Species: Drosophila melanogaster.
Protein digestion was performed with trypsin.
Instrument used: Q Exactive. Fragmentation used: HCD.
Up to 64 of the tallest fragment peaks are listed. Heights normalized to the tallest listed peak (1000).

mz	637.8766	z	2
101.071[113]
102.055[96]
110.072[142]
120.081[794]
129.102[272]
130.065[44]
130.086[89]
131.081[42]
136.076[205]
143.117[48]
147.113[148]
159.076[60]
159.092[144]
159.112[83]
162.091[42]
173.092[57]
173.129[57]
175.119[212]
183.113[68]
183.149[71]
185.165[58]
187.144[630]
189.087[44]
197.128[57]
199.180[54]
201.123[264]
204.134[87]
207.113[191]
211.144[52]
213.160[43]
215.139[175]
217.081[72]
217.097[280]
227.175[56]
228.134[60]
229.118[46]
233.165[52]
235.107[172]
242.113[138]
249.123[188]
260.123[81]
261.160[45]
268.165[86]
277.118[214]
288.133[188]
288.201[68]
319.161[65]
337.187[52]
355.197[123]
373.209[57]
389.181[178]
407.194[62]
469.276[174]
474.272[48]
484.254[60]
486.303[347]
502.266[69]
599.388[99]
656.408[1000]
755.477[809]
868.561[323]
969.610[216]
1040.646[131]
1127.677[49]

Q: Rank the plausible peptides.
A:
1) FSATLVGLPTIR (0.99)

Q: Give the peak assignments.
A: imm(F) 120.081 | SA-CO internal 131.081 | SA internal 159.076 | AT internal 173.092 | y1 175.119 | LP-CO internal 183.149 | LV-CO internal 185.165 | TL-CO internal 187.144 | TL-H2O internal 197.128 | a2 207.113 | LP internal 211.144 | LV internal 213.160 | TL internal 215.139 | b2-H2O 217.097 | b2 235.107 | SAT-H2O internal 242.113 | SAT internal 260.123 | GLP internal 268.165 | b3-H2O 288.133 | y2 288.201 | SATL internal 373.209 | b4-H2O 389.181 | b4 407.194 | y4-NH3 469.276 | y4 486.303 | b5-H2O 502.266 | y5 599.388 | y6 656.408 | y7 755.477 | y8 868.561 | y9 969.610 | y10 1040.646 | y11 1127.677

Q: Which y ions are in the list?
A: y1, y2, y4, y5, y6, y7, y8, y9, y10 and y11.

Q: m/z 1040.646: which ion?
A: m/z 1040.646: y10, the last 10 residues (ATLVGLPTIR), charge 1+.

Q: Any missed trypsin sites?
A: It has none.